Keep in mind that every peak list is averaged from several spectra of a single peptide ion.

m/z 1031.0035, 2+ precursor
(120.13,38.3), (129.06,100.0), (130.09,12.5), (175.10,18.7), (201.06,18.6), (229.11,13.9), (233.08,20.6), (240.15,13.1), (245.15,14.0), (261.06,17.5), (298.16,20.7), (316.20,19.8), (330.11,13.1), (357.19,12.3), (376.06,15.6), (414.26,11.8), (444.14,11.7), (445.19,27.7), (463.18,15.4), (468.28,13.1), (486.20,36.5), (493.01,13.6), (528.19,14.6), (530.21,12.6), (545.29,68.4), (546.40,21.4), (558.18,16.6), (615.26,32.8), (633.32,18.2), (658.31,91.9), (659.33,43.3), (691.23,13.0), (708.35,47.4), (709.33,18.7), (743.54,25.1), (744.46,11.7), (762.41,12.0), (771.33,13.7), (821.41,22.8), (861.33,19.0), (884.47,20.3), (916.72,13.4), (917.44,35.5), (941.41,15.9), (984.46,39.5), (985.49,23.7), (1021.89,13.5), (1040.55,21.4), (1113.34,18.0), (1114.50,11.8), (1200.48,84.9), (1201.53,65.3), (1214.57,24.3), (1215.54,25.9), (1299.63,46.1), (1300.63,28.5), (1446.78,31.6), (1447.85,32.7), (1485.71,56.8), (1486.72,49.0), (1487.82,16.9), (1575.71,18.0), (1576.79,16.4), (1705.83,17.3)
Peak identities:
m/z 175.10: y1
m/z 545.29: y4
m/z 708.35: y5
m/z 821.41: y6
m/z 984.46: y7
m/z 1200.48: y9
m/z 1299.63: y10
m/z 1446.78: y11
m/z 1575.71: y12
m/z 917.44: y14^2+
m/z 229.11: b2
m/z 357.19: b3
m/z 486.20: b4
m/z 615.26: b5
m/z 762.41: b6
m/z 861.33: b7
m/z 528.19: y4-NH3
m/z 691.23: y5-NH3
m/z 468.28: b4-H2O
m/z 201.06: a2
m/z 1021.89: prec-H2O^2+
m/z 120.13: imm F
m/z 546.40: y4 isotope
m/z 709.33: y5 isotope
m/z 985.49: y7 isotope
m/z 1201.53: y9 isotope
m/z 1300.63: y10 isotope
m/z 1447.85: y11 isotope
m/z 1576.79: y12 isotope
First choice: DLKEEFVSEYIYPC[Carbamidomethyl]LR [secure]
Calculated mass: 2059.9925 Da | Stretches of unproven order: D1-L2, S8-E9, P13-L15

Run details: This one is from Zea mays. Fragmentation by HCD. Fragment m/z values are accurate only to about 0.5.